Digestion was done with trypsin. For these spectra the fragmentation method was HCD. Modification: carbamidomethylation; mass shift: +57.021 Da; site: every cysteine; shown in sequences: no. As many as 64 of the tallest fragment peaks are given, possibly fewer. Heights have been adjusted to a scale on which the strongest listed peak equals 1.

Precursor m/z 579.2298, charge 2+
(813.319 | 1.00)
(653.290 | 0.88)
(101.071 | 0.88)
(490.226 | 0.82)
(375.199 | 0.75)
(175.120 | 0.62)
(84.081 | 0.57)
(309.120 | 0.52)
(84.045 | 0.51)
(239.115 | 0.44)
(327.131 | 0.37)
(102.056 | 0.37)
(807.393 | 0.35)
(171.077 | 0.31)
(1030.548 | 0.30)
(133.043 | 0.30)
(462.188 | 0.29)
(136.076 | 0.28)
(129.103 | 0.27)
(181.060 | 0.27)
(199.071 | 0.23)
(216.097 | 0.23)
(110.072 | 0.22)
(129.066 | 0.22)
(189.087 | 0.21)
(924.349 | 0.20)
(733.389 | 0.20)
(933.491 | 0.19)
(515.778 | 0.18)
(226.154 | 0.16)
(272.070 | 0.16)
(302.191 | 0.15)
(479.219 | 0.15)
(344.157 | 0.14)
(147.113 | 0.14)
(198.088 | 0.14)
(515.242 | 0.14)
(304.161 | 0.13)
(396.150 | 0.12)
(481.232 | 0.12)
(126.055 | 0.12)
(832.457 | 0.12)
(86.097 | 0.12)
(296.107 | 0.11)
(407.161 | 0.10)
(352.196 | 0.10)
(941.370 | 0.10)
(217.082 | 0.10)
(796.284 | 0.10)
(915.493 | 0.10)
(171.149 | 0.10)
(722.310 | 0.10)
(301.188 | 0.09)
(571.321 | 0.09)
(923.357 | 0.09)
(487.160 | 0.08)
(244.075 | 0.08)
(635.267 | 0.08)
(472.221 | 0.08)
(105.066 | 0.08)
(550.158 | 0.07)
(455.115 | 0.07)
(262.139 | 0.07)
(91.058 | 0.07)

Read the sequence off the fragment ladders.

The precursor has m/z 579.2298 and charge 2+, which gives a neutral mass of 1156.445 Da.

The y ladder begins at 19.018 (water plus a proton) and is read from the C-terminus:
y1 175.120: +156.102 = R
y2 304.161: +129.041 = E
y3 375.199: +71.038 = A
y4 490.226: +115.027 = D
y5 653.290: +163.064 = Y
y6 813.319: +160.029 = C(+57.02)
y7 941.370: +128.051 = Q
Last y ion to MH+: 216.08 = a gap that fits D + T, or E + S (order open)

Together the steps give (216.08 Da)QCYDAER, with each open stretch written as its mass.

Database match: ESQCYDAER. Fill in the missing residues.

ES weighs 216.075, for the gap of 216.08.
The whole peptide comes to 1156.446 Da, against 1156.445 measured.

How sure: confident, 99%
Fragment ions:
84.045 immonium E-H2O
101.071 immonium Q
102.056 a1
133.043 immonium C(cam)
136.076 immonium Y
175.120 y1
189.087 a2
198.088 internal SQ-H2O
199.071 b2-H2O
216.097 internal SQ
217.082 b2
304.161 y2
327.131 b3-H2O
375.199 y3
407.161 y6++
462.188 y7-H2O++
472.221 y4-H2O
487.160 b4-H2O
490.226 y4
653.290 y5
796.284 y6-NH3
813.319 y6
923.357 y7-H2O
924.349 y7-NH3
941.370 y7